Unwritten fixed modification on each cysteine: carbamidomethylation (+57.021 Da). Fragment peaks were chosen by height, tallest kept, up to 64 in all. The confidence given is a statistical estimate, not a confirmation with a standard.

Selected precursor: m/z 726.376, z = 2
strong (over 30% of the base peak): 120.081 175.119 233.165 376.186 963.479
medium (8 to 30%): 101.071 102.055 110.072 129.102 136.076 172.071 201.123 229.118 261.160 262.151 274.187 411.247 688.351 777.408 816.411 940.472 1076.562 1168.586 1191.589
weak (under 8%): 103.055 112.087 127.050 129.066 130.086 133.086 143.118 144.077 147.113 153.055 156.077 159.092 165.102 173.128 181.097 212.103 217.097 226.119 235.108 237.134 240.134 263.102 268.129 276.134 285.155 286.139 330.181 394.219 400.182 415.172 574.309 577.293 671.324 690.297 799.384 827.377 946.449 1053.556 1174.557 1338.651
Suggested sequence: LFDLFQNYHVR
Conf.: very high, 99%
PTMs: none
Formula: C69H98N18O17
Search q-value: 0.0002
Protein: S100 calcium binding protein A7 like 2 (S100a7l2, D3Z9U8)
Protein positions: 15-25
Protein's organism: Rattus norvegicus
Measured neutral mass: 1450.737 Da
Order taken from the database: none
Peak annotations:
y1	175.119
y2	274.187
y3	411.247
y4	574.309
y5	688.351
y6	816.411
y7	963.479
y8	1076.562
y9	1191.589
y10	1338.651
b2	261.160
b3	376.186
y3-NH3	394.219
y5-NH3	671.324
y6-NH3	799.384
y7-NH3	946.449
y9-NH3	1174.557
a2	233.165
DL-CO internal	201.123
DL internal	229.118
FD-CO internal	235.108
HV internal	237.134
FD internal	263.102
FQ internal	276.134
NYH internal	415.172
immonium Q	101.071
immonium H	110.072
immonium R-NH3	112.087
immonium F	120.081
immonium Y	136.076

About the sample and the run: Derived from Rattus norvegicus. Sample conditions: method: nanoLC-MS/MS, data-dependent acquisition, label-free. Digestion protease: trypsin.